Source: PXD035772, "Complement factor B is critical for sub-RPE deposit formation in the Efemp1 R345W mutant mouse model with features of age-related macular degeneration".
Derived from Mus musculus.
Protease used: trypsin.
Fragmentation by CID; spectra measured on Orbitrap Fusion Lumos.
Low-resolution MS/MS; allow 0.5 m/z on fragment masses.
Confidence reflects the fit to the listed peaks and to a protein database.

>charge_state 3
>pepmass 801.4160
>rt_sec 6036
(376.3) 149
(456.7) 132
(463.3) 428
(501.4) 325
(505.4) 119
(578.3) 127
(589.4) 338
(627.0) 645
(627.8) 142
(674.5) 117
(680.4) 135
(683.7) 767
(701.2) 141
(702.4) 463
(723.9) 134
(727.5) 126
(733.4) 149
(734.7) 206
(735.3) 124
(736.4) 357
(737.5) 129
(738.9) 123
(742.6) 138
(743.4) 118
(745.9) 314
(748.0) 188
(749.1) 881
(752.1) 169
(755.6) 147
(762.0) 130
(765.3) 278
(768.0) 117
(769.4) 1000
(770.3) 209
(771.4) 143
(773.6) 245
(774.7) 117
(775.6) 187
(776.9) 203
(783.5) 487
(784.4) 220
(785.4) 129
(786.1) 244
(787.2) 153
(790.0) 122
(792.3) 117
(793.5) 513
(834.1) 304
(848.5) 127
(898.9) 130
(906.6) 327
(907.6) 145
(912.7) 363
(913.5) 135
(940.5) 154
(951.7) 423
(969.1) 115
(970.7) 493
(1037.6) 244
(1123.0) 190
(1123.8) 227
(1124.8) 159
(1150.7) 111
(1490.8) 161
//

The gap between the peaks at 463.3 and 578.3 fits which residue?
The spacing comes out at 115.0. That corresponds to aspartate (D), residue mass 115.0.

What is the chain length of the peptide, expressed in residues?
Length: 19 residues.

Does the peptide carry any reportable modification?
Yep: a TMT 6/10/11-plex tag on the N-terminus and a TMT 6/10/11-plex tag on K19.

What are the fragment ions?
y1 = 376.3, y2 = 463.3, y3 = 578.3, y5 = 736.4, y6 = 793.5, y7 = 906.6, y8 = 1037.6, y9 = 1150.7, y13 = 1490.8, y13 2+ = 745.9, y17 2+ = 951.7, b2 = 501.4, b4 = 727.5, b6 = 912.7, b6 2+ = 456.7, b7 2+ = 505.4, b10 2+ = 627.0, b11 2+ = 683.7, b12 2+ = 749.1, b14 2+ = 834.1, b17 2+ = 970.7, b11-H2O 2+ = 674.5, y5 iso1 = 737.5, y7 iso1 = 907.6, b6 iso1 = 913.5

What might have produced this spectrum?
[TMT6plex]-RDPEGQPGGELMLGGTDSK[TMT6plex] [high]

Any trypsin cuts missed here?
Yes, 1: after R1.